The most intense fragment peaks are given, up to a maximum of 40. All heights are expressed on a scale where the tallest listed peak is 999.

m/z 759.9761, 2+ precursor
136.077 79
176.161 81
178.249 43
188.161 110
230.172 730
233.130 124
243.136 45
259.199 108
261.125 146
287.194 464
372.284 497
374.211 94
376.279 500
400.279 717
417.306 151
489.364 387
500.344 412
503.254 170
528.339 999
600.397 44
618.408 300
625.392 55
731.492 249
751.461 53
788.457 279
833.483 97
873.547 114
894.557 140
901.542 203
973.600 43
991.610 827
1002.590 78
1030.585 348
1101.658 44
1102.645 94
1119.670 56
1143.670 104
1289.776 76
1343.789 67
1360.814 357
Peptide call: (tmt)-GLQPYLEIK(tmt)
Confidence: 99%
Other contenders: none found
Modified residues: a TMT 6/10/11-plex tag on the N-terminus and a TMT 6/10/11-plex tag on K9
Chemical formula: C66[13C]8H121N13[15N]2O18
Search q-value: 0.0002
From protein: 60 kDa chaperonin (Dhaf_0719, B8FVZ7)
Precursor neutral mass: 1517.938 Da
Order not shown by the fragments: none
Assignments: imm(Y) at 136.077; whole tag at 230.172; int(PY-CO) at 233.130; int(LE) at 243.136; a1 at 259.199; int(PY) at 261.125; b1 at 287.194; a2 at 372.284; int(PYL) at 374.211; y1 at 376.279; b2 at 400.279; y2 at 489.364; a3 at 500.344; int(PYLE) at 503.254; b3 at 528.339; y3-H2O at 600.397; y3 at 618.408; b4 at 625.392; y4 at 731.492; precursor-NH3++ at 751.461; b5 at 788.457; a6 at 873.547; y5 at 894.557; b6 at 901.542; y6-H2O at 973.600; y6 at 991.610; a7 at 1002.590; b7 at 1030.585; y7-H2O at 1101.658; y7-NH3 at 1102.645; y7 at 1119.670; b8 at 1143.670

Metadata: The sample originates from Desulfitobacterium hafniense DCB-2. Conditions of this sample: strain: DCB-2; material: cells; extract: OFF-Gel peptide fraction; fraction: 07. Proteins were subjected to digestion with trypsin. The instrument in this experiment was Orbitrap Fusion Lumos; ions were fragmented by HCD.